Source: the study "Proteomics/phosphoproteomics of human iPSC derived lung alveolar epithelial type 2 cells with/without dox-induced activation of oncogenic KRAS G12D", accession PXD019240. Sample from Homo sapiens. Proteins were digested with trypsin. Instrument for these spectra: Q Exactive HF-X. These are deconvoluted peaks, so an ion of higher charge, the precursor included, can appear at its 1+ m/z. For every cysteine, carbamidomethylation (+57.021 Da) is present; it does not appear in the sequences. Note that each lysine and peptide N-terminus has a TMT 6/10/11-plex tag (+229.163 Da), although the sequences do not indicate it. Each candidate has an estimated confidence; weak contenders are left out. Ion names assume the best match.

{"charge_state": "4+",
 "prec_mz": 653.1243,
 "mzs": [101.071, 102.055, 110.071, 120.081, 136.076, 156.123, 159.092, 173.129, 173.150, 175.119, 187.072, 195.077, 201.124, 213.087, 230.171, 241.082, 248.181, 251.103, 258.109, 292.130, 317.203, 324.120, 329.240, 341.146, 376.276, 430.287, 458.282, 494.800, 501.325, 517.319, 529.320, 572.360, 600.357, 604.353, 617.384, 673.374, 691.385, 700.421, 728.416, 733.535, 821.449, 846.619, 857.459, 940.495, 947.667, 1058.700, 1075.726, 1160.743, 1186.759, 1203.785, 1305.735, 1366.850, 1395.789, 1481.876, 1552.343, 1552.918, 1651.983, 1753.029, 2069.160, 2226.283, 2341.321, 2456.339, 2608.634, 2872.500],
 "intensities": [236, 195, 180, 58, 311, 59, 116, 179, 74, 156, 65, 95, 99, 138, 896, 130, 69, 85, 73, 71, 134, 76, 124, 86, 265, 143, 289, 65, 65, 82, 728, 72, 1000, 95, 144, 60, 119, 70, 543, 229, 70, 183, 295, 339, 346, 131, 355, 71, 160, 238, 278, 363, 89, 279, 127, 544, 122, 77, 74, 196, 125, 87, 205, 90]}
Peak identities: y1+ +K = 376.276 | y2+ +K = 733.535 | y3+ +I = 846.619 | y4+ +T = 947.667 | y5+ +Q = 1075.726 | y6+ +Q = 1203.785 | y7+ +Y = 1366.850 | y8+ +D = 1481.876 | y9+ +A = 1552.918 | y10+ +V = 1651.983 | y11+ +T = 1753.029 | b1+ +V = 329.240 | b2+ +E = 458.282 | b3+ +A = 529.320 | b4+ +A = 600.357 | b5+ +Q = 728.416 | b6+ +E = 857.459 | y5-NH3+ = 1058.700 | y6-NH3+ = 1186.759 | b7-H2O+ = 940.495 | a2+ = 430.287 | a3+ = 501.325 | a4+ = 572.360 | a5+ = 700.421 | TV-CO internal = 173.129 | AD internal = 187.072 | TV internal = 201.124 | QE internal = 258.109 | YQ internal = 292.130 | imm. Q = 101.071 | imm. E = 102.055 | imm. Y = 136.076 | intact tag = 230.171
Peptide call: VEAAQETVADYQQTIKK (prob. 0.99)
Molecular formula: C107[13C]12H196N25[15N]3O36; Theoretical neutral mass: 2608.4681 Da; Mass error: +0.0 ppm; Bonds covered: 16 of 16; Protein's organism: Homo sapiens; Measured neutral mass: 2608.468 Da; Residues whose order the peaks leave open: none